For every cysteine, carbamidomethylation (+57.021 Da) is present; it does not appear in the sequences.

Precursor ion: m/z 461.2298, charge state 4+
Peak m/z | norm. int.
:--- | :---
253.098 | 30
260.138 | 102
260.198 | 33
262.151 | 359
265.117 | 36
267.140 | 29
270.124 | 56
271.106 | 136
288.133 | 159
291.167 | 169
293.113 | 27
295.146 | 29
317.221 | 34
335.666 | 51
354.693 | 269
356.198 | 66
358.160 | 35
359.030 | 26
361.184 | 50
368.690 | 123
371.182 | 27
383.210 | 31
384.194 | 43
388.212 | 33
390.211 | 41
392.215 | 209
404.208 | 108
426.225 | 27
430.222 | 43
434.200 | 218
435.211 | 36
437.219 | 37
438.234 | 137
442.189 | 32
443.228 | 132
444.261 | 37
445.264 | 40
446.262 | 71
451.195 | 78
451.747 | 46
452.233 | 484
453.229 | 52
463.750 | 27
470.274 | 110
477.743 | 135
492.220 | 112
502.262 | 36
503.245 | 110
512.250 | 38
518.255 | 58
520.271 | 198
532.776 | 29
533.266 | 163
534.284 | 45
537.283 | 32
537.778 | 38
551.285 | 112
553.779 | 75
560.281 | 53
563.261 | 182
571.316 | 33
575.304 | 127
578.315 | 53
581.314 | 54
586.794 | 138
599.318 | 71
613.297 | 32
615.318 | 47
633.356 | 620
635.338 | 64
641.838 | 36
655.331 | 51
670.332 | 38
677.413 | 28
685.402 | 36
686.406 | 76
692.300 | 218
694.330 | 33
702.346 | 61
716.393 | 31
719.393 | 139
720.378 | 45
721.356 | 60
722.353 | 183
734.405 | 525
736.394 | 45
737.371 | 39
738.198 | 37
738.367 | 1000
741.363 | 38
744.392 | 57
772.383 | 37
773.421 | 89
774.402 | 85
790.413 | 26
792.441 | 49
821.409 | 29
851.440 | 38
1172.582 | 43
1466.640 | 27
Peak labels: 262.151 = y2 +SR | 434.200 = y4 +GD | 533.266 = y5 +V | 267.140 = y5++ | 670.332 = y6 +H | 335.666 = y6++ | 741.363 = y7 +A | 371.182 = y7++ | 518.255 = y9++ +FF | 553.779 = y10++ +A | 470.274 = b4 | 599.318 = b5 +E | 368.690 = b6++ +H | 404.208 = b7++ +A | 477.743 = b8++ +F | 551.285 = b9++ +F | 1172.582 = b10 +A | 586.794 = b10++ | 655.331 = b11++ +H | 437.219 = b11+++ | 613.297 = y11-H2O++ | 581.314 = b5-H2O | 571.316 = a5
Top candidate: VVRDEHAFFAHVGDSR
Assignment confidence: 99%
Modified residues: none | Calculated mass: 1840.8969 Da | Mass error: -3.7 ppm | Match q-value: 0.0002 | Source protein: Serine/threonine protein phosphatase, 2C family (MXAN_5349, Q1D1H4) | Position in protein: 128-143 | Taxon: Myxococcus xanthus | Measured neutral mass: 1840.890 Da | Specificity: one end was not made by the enzyme | Stretches of unproven order: V1-D4, G13-D14, S15-R16

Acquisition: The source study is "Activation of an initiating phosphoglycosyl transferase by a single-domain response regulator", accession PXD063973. The biological source of the sample is Myxococcus xanthus DK 1622. The sample: strain: DK1622 background; material: cells. The peptides come from proteins digested with trypsin. MS instrument: Orbitrap Exploris 480 | fragmentation: HCD.